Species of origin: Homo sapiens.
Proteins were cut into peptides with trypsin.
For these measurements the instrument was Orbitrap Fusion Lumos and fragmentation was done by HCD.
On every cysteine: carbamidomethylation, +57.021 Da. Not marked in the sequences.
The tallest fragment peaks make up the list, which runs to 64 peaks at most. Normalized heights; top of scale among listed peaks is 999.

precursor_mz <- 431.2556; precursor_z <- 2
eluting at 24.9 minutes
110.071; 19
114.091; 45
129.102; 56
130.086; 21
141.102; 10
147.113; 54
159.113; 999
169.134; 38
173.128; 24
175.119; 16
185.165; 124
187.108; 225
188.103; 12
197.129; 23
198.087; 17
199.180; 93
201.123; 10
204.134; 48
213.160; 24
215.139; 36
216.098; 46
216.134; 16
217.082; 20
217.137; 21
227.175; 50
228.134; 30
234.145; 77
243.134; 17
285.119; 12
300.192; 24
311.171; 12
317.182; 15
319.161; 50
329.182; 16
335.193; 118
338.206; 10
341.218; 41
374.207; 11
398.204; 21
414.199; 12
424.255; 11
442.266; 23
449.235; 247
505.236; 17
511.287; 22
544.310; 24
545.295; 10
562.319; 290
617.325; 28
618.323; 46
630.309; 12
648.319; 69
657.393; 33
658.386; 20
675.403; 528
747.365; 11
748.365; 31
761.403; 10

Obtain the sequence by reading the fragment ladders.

The precursor has m/z 431.2556 and charge 2+, which gives a neutral mass of 860.497 Da.

y series (read from the C-terminus; start 19.018, water plus a proton):
y1 147.113: +128.095 = K
y2 234.145: +87.032 = S
y3 335.193: +101.048 = T
y4 449.235: +114.042 = N
y5 562.319: +113.084 = L/I
y6 675.403: +113.084 = L/I
Delta (MH+ - last y): 186.10 = possibly S + V (order not shown)

b series, read from the N-terminus, starting from a proton (1.007):
b2 187.108: +186.101 = possibly S + V (order not shown)
b3 300.192: +113.084 = L/I

Partial sequence: <186.101>LLNTSK. Any L could be I.

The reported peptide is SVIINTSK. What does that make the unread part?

Gap 186.101 -> SV (186.100)
Peptide mass: 860.497 Da (calculated).

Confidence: near certain
Peaks accounted for: a2 (159.113), y6 (675.403), y5 (562.319), y4 (449.235), b2 (187.108), VI-28 internal (185.165), y3 (335.193), II-28 internal (199.180), y2 (234.145), y1-18 (129.102), y1 (147.113), II internal (227.175), NT internal (216.098), IIN internal (341.218), y6-18 (657.393), IN internal (228.134), VI internal (213.160), b3 (300.192), y5-18 (544.310), IINT internal (442.266), y1-17 (130.086), NT-18 internal (198.087), y2-18 (216.134), INT internal (329.182), y3-18 (317.182), NT-28 internal (188.103), INT-18 internal (311.171), y5-17 (545.295), y6(2+) (338.206)